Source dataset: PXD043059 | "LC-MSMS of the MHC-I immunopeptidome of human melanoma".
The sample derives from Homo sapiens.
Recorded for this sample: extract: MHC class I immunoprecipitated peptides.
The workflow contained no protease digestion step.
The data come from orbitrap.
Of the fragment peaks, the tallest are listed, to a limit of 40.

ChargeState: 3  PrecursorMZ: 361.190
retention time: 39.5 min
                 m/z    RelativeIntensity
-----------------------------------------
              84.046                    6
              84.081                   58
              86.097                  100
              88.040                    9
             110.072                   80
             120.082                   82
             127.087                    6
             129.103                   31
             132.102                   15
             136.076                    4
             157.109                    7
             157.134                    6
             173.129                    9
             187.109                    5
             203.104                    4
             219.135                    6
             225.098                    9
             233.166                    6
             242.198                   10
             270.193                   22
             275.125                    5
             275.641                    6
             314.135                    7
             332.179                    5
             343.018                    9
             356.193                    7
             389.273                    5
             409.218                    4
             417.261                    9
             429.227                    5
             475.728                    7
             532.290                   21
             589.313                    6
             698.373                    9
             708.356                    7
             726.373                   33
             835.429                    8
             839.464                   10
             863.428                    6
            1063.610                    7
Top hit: RIFDGHHSI - very high, 99%
Modified residues: none | Chemical formula: C48H72N16O13 | Monoisotopic mass: 1080.5465 Da | Explained intensity: 71% | Cleavages seen: 7 of 8 | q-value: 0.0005 | Protein match: FRAS1-related extracellular matrix protein 1 (FREM1, Q5H8C1) | Location: 498-506 | Species: Homo sapiens
Interpreted peaks:
L/I immonium: 86.097
D immonium: 88.040
H immonium: 110.072
F immonium: 120.082
b2-NH3++: 127.087
y1: 132.102
y2: 219.135
int(HS): 225.098
a2: 242.198
b2: 270.193
int(HH): 275.125
y5++: 275.641
y3: 356.193
b3: 417.261
b8++: 475.728
b4: 532.290
b5: 589.313
a6: 698.373
b6-H2O: 708.356
b6: 726.373
a7: 835.429
b7: 863.428